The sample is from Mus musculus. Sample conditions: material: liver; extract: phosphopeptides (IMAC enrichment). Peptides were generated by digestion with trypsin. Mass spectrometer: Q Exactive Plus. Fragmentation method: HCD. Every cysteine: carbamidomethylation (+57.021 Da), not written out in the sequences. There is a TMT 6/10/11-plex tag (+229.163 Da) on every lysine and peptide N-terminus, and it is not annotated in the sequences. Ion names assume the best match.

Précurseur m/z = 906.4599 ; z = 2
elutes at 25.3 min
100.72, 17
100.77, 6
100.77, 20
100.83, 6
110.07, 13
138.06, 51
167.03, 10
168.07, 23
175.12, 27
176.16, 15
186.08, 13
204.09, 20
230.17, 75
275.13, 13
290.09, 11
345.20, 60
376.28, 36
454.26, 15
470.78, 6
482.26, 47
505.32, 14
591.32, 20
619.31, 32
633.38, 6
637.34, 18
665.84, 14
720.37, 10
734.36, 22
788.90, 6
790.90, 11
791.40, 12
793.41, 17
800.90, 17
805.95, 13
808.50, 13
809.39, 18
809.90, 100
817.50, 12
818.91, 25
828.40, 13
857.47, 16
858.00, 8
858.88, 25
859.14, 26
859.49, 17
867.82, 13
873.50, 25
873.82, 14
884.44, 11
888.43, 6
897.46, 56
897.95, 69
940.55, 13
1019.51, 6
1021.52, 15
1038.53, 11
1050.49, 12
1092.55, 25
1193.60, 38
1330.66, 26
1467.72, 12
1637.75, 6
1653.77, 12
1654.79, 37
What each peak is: {"230.17": "tag ion", "897.95": "parent-NH3^2", "345.20": "b1", "897.46": "parent-H2O^2", "482.26": "b2", "1193.60": "y8", "376.28": "y1", "619.31": "b3", "1330.66": "y9", "1092.55": "y7", "734.36": "y10^2", "591.32": "a3", "793.41": "y4", "454.26": "a2", "1021.52": "y6", "505.32": "y2", "665.84": "y9^2", "110.07": "imm(H)", "275.13": "int HH", "1467.72": "y10", "791.40": "b5", "720.37": "b4", "633.38": "y3", "888.43": "b6-H2O", "1019.51": "b7"}
Match: DHHTADLCQEK 99%
Modifications: only the fixed ones
Elemental formula: C70[13C]8H124N20[15N]2O25S
Calculated mass: 1810.9038 Da
Mass error: +0.8 ppm
Backbone bonds with an ion: 9 of 10
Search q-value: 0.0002
Protein: Protein-glutamine gamma-glutamyltransferase 2 (Tgm2, P21981)
Position in protein: 20-30
Organism: Mus musculus
Observed mass: 1810.905 Da